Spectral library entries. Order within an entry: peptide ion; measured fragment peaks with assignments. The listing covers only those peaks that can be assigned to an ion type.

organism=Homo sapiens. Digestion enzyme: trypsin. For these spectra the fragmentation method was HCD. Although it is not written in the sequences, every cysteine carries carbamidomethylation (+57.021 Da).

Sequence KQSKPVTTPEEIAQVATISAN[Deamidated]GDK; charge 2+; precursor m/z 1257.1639
129.1023 -- 76.1 = y1-H2O
147.1129 -- 10.5 = y1
171.1125 -- 6.0 = VA internal
197.1284 -- 6.0 = PV internal
216.0977 -- 8.2 = QS internal
216.1342 -- 15.6 = SK internal
227.1025 -- 9.0 = PE internal
239.1502 -- 25.1 = b2-H2O
240.1342 -- 32.3 = b2-NH3
257.1605 -- 21.5 = b2
262.1397 -- 8.0 = y2
288.0827 -- 7.0 = N[Deamidated]GD internal
298.1764 -- 7.7 = PVT internal
319.1613 -- 62.0 = y3
326.1823 -- 22.1 = b3-H2O
327.1662 -- 14.4 = b3-NH3
328.1507 -- 4.6 = TPE internal
344.1929 -- 26.1 = b3
356.1451 -- 21.5 = PEE internal
399.2239 -- 8.1 = PVTT internal
416.1772 -- 8.8 = y4-H2O
434.1877 -- 90.3 = y4
454.2776 -- 5.1 = b4-H2O
457.1925 -- 4.8 = TPEE internal
469.2287 -- 8.5 = PEEI internal
472.2875 -- 81.8 = b4
487.2137 -- 4.7 = y5-H2O
505.2251 -- 33.4 = y5
540.2662 -- 5.5 = PEEIA internal
574.2469 -- 10.6 = y6-H2O
592.2569 -- 100.0 = y6
640.4128 -- 5.1 = a6
668.3252 -- 12.1 = PEEIAQ internal
668.4091 -- 28.8 = b6
705.3423 -- 27.4 = y7
751.4479 -- 6.9 = b7-H2O
769.4582 -- 14.8 = b7
806.3901 -- 38.2 = y8
818.9498 -- 9.7 = b15++
819.4487 -- 11.4 = b15++ isotope
852.4965 -- 13.4 = b8-H2O
854.4682 -- 8.8 = b16++
859.4149 -- 9.8 = y9-H2O
870.5060 -- 51.2 = b8
877.4274 -- 50.0 = y9
895.9874 -- 10.0 = b17-H2O++
904.9939 -- 5.0 = b17++
905.4961 -- 6.7 = b17++ isotope
976.4952 -- 18.9 = y10
1085.5675 -- 7.0 = y21++
1086.5524 -- 4.9 = y11-H2O
1087.5305 -- 5.6 = y11-NH3
1096.6046 -- 5.9 = b10
1104.5535 -- 11.5 = y11
1175.5918 -- 22.3 = y12
1184.6071 -- 8.8 = y23-NH3++
1225.6362 -- 10.9 = b11
1248.1520 -- 11.9 = precursor-H2O++
1248.6512 -- 21.6 = precursor-NH3++
1288.6716 -- 9.8 = y13
1338.7255 -- 15.9 = b12
1409.7635 -- 11.7 = b13
1537.8229 -- 9.8 = b14
1625.7952 -- 4.8 = y16-H2O
1636.8907 -- 12.7 = b15
1643.8147 -- 36.4 = y16
1707.9337 -- 9.3 = b16
1744.8566 -- 9.2 = y17
1845.9115 -- 9.2 = y18
1922.0605 -- 6.8 = b18
Assignment confidence: 99%